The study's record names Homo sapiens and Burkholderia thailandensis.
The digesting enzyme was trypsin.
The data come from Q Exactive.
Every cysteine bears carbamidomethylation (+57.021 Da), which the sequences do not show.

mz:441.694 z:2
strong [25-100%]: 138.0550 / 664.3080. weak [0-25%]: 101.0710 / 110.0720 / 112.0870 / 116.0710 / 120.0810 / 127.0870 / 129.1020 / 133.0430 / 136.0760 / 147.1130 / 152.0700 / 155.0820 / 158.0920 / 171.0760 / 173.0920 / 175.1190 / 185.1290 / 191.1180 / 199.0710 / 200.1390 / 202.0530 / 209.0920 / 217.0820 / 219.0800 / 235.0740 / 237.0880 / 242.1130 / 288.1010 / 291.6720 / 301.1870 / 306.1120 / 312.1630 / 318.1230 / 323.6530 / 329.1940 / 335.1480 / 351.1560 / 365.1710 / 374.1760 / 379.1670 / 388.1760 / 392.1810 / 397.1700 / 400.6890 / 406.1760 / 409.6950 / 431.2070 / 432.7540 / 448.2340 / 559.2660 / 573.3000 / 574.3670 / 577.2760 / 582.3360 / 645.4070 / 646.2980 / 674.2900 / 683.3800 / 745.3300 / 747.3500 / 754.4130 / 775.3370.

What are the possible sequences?
AM[+15.9949]SELCR
Reliability: almost certain, 99%
Could also be: none in contention

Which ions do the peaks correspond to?
y1 at 175.1190, y2 at 335.1480, y3 at 448.2340, y4 at 577.2760, y5 at 664.3080, y6(2+) at 406.1760, b2 at 219.0800, b3 at 306.1120, y1-17 at 158.0920, y2-17 at 318.1230, y3-17 at 431.2070, y4-18 at 559.2660, y5-18 at 646.2980, y5-18(2+) at 323.6530, y6-64 at 747.3500, y6-64(2+) at 374.1760, y6-18(2+) at 397.1700, b2-64 at 155.0820, b3-64 at 242.1130, b3-18 at 288.1010, precursor-64(2+) at 409.6950, SE-18 internal at 199.0710, SE internal at 217.0820, M[+15.9949]S internal at 235.0740, immonium R-17 at 112.0870, immonium C(cam) at 133.0430

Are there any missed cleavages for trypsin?
None present.